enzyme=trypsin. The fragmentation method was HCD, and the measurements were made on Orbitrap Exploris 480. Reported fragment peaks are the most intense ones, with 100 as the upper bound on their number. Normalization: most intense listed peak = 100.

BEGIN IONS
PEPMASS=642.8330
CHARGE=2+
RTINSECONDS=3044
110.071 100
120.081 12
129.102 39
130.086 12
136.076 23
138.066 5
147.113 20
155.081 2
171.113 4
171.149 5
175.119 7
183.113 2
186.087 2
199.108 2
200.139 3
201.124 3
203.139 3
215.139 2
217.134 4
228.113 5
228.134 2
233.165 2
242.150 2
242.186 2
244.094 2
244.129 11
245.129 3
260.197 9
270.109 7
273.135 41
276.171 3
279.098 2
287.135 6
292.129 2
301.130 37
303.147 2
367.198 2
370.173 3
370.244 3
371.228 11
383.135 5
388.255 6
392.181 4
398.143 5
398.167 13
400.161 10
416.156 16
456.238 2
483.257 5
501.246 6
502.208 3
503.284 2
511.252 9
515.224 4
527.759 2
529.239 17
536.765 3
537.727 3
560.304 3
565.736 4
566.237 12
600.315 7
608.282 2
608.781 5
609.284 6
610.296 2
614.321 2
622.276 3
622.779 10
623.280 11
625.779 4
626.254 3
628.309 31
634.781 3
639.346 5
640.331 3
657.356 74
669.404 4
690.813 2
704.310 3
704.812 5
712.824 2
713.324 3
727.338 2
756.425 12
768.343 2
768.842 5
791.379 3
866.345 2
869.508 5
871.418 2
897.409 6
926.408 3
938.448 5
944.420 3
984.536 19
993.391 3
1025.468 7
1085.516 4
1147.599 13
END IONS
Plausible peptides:
1. HYDIVPGDQLK [99%]
Theoretical neutral mass: 1283.6510 Da
Error: +0.3 ppm
Bonds covered: 10 of 10
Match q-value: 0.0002
Peptide ends: one end was not made by the enzyme
Residues the ladder does not order: none
Ions assigned:
mz,ion
110.071,immonium H
129.102,y1-H2O
130.086,y1-NH3
136.076,immonium Y
147.113,y1
155.081,internal PG
242.150,internal QL
242.186,y2-H2O
244.094,internal DQ
260.197,y2
270.109,internal PGD
273.135,a2
279.098,internal YD
301.130,b2
370.244,y3-H2O
371.228,y3-NH3
388.255,y3
392.181,internal YDI
398.143,b3-H2O
398.167,internal PGDQ
416.156,b3
501.246,a4
503.284,y4
511.252,internal PGDQL
529.239,b4
560.304,y5
600.315,a5
610.296,b5-H2O
628.309,b5
639.346,y6-H2O
640.331,y6-NH3
657.356,y6
756.425,y7
869.508,y8
897.409,b8
984.536,y9
1025.468,b9
1147.599,y10